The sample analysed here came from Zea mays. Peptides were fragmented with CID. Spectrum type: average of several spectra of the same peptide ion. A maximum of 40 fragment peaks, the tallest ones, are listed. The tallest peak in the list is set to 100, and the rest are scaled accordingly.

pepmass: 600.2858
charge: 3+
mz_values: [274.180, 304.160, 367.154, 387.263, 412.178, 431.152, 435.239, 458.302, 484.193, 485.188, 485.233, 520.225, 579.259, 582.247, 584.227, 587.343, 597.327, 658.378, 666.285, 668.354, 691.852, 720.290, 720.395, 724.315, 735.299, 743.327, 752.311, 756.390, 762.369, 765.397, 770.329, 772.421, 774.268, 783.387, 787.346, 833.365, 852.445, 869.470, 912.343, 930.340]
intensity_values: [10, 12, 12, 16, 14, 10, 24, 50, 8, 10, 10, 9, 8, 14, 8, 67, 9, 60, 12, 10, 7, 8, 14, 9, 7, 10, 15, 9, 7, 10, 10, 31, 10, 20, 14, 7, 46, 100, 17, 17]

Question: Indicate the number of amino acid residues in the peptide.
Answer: It has 16 residues.

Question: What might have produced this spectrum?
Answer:
1. VGFYDTSC[Carbamidomethyl]PNAEALVR	0.99

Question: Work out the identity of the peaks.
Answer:
mz,ion
274.180,y2
304.160,b3
387.263,y3
412.178,PNAE internal
435.239,y8++
458.302,y4
582.247,b5
587.343,y5
658.378,y6
752.311,b7-H2O
770.329,b7
772.421,y7
852.445,y8-NH3
869.470,y8
912.343,b8-H2O